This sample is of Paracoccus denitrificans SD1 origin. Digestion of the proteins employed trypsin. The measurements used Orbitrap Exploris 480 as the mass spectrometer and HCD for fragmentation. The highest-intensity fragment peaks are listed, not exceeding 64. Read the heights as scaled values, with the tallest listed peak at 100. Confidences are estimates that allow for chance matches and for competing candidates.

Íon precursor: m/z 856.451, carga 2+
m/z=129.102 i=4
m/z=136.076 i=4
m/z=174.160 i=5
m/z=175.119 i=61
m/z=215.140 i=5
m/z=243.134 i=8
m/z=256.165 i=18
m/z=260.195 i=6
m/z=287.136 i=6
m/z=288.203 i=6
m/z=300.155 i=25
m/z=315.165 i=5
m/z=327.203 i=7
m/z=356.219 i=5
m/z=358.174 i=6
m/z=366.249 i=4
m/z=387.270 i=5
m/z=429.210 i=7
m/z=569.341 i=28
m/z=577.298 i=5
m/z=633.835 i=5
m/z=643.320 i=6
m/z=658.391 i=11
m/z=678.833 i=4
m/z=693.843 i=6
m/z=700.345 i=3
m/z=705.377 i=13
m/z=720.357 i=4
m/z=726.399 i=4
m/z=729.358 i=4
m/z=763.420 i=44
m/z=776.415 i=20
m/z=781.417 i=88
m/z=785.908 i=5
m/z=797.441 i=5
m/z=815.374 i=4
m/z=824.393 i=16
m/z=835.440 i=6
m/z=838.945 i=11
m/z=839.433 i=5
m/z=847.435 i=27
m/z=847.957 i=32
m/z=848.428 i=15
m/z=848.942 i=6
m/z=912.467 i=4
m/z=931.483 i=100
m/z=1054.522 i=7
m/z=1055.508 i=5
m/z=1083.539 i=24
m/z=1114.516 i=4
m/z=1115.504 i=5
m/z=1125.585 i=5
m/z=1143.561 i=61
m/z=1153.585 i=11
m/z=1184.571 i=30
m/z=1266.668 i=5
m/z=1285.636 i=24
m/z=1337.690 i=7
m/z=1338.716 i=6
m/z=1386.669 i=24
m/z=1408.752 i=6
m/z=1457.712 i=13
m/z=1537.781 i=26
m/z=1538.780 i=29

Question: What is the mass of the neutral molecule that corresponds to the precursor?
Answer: 1710.887 Da [(m/z − 1.00728) × 2].

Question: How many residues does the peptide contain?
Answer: The peptide has 16 residues.

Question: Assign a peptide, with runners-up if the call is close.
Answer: GEILRPDGSEVIAAER (99%)

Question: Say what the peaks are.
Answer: 175.119 = y1 | 658.391 = y6 | 931.483 = y9 | 1143.561 = y11 | 763.420 = y14 2+ | 300.155 = b3 | 569.341 = b5 | 781.417 = b7 | 1054.522 = b10 | 1153.585 = b11 | 577.298 = b11 2+ | 1266.668 = b12 | 633.835 = b12 2+ | 1337.690 = b13 | 1408.752 = b14 | 1537.781 = b15 | 287.136 = y2-NH3 | 358.174 = y3-NH3 | 429.210 = y4-NH3 | 1125.585 = a11 | 847.435 = parent-H2O 2+ | 215.140 = int EI-CO | 243.134 = int EI | 256.165 = int IAA | 356.219 = int EIL | 1538.780 = b15 isotope

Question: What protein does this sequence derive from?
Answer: Porphobilinogen deaminase (hemC, A1B853), residues 268 to 283.